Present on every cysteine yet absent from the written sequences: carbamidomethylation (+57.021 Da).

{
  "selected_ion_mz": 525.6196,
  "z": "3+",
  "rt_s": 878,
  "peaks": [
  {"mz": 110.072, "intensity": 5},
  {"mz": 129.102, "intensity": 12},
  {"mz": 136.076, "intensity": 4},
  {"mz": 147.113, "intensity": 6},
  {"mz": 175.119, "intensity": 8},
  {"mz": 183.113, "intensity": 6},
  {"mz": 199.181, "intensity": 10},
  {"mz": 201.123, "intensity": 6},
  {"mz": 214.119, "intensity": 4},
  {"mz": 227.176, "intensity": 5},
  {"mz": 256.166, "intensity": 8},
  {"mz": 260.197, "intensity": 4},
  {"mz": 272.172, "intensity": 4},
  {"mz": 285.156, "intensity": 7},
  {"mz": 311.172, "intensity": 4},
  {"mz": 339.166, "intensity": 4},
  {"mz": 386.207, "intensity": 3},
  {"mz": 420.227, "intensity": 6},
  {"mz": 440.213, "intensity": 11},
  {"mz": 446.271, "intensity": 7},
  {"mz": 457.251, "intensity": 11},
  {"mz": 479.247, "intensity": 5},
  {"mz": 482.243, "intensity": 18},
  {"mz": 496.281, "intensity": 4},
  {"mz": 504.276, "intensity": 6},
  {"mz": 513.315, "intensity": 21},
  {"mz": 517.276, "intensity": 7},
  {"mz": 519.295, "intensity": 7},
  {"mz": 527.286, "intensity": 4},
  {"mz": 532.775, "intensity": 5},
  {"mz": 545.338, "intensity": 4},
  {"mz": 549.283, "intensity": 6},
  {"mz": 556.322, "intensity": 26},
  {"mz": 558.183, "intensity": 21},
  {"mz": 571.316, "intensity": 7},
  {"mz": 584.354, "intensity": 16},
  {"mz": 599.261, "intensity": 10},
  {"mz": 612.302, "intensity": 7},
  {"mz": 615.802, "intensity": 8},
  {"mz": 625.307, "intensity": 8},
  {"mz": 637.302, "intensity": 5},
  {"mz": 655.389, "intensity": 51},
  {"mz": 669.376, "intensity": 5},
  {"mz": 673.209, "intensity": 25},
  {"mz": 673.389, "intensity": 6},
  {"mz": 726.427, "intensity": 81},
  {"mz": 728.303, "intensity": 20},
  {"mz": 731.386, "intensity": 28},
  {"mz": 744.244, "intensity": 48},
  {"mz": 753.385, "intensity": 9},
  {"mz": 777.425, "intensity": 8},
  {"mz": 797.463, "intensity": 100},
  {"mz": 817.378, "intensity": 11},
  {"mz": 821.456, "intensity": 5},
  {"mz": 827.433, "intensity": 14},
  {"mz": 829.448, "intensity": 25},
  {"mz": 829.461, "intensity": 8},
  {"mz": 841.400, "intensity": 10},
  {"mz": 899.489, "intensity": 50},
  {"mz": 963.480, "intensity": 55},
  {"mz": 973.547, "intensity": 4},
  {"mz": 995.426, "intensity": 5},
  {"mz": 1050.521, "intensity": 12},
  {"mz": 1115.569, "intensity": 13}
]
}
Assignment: ILVANTPM[+15.9949]DTDKIK
Estimated confidence: probable, 90%
Chemical formula: C68H119N17O23S
Precursor error: -1.0 ppm
Intensity explained: 21%
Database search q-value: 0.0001
Protein: CCT-beta (CHLRE_09g416750v5, A0A2K3DG23)
Location: 233-246
Precursor neutral mass: 1573.837 Da
Residues whose order the peaks leave open: A4-T6, P7-K12
Labelled peaks: 129.102 = y1-H2O, 147.113 = y1, 199.181 = a2, 227.176 = b2, 260.197 = y2, 482.243 = y8++, 625.307 = y11++, 731.386 = y13++, 899.489 = y8-CH4SO, 963.480 = y8

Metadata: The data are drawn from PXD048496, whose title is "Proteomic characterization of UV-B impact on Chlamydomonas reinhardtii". Sample species: Chlamydomonas reinhardtii. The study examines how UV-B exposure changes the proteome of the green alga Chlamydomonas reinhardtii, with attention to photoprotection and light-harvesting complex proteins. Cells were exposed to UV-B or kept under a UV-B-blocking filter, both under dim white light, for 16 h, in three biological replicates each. Recorded for this sample: material: cells, membrane-enriched pellet; treatment: control (UV-B blocked); time: 16 h; medium: High Salt Medium. Digested with trypsin. Acquisition was done on Q Exactive HF.